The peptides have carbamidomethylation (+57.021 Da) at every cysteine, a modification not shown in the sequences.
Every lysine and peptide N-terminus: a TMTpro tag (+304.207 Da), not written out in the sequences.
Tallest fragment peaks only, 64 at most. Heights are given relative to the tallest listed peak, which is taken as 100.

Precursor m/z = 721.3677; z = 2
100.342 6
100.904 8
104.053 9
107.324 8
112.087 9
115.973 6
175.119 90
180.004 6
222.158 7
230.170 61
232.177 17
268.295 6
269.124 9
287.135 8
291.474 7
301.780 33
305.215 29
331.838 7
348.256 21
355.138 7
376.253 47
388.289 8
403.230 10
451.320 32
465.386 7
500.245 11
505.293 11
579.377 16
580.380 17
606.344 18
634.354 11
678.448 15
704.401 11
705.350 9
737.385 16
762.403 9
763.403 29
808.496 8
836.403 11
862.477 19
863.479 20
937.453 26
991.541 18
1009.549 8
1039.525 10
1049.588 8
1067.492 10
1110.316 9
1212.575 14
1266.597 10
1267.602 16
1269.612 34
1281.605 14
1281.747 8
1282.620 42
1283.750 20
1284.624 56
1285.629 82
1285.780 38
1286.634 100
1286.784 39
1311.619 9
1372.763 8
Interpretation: AETMSTNVER
Reliability: 99%
Mods: only the fixed ones
Molecular formula: C52[13C]7H101N15[15N]2O22S
Bonds covered: 6 of 9
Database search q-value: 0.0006
Stretches of unproven order: S5-N7, V8-E9
Peaks accounted for:
  175.119 y1
  403.230 y3
  705.350 y6
  836.403 y7
  937.453 y8
  376.253 b1
  505.293 b2
  606.344 b3
  737.385 b4
  1039.525 b7
  1267.602 b9
  287.135 y2-NH3
  500.245 y4-NH3
  348.256 a1
  104.053 imm(M)
  112.087 imm(R-NH3)
  305.215 intact tag

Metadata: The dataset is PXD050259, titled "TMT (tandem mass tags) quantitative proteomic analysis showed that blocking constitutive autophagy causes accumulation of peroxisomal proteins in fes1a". The origin of the sample is Arabidopsis thaliana. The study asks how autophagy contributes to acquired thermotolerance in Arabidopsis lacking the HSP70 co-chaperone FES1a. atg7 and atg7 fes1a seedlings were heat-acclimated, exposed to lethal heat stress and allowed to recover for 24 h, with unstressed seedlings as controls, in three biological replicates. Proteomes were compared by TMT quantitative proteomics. The sample: material: seedlings; medium: MS solid medium. Protease used: trypsin. Instrument used: Q Exactive HF. Fragmentation used: HCD.